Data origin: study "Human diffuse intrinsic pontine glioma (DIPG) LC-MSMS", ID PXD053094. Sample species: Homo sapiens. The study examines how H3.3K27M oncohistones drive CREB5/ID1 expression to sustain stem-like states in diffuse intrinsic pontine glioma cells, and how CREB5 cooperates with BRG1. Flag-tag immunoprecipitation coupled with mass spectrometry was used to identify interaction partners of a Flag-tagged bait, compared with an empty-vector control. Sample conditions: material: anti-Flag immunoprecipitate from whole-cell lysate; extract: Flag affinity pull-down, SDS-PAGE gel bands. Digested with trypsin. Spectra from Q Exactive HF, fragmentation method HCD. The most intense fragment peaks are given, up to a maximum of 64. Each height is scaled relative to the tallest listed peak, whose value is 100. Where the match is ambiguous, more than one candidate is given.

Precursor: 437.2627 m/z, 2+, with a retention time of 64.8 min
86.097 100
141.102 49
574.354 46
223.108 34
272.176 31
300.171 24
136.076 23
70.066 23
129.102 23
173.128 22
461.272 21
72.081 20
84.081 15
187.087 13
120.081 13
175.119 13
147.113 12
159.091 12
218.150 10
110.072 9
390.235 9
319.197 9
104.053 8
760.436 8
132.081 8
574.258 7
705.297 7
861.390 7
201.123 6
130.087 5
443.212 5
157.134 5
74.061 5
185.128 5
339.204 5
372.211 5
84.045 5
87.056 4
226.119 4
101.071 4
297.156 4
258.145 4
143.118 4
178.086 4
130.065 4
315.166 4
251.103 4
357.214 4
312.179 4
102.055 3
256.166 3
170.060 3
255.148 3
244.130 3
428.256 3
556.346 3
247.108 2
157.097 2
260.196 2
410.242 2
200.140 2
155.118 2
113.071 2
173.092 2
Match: LWIAATAK
Probability: 0.99
Mods: none
Formula: C42H68N10O10
Calculated mass: 872.5120 Da
Organism: Homo sapiens
Annotated peaks:
immonium T: 74.061
immonium K-NH3: 84.081
immonium L/I: 86.097
y1-H2O: 129.102
y1-NH3: 130.087
y1: 147.113
IA-CO internal: 157.134
immonium W: 159.091
AT internal: 173.092
IA internal: 185.128
y2-H2O: 200.140
y2-NH3: 201.123
y2: 218.150
AAT-H2O internal: 226.119
AAT internal: 244.130
IAA internal: 256.166
a2: 272.176
b2: 300.171
AATA internal: 315.166
y3: 319.197
IAAT internal: 357.214
y7-NH3²⁺: 372.211
y4: 390.235
prec-H2O²⁺: 428.256
y5: 461.272
y6-H2O: 556.346
y6: 574.354
y7: 760.436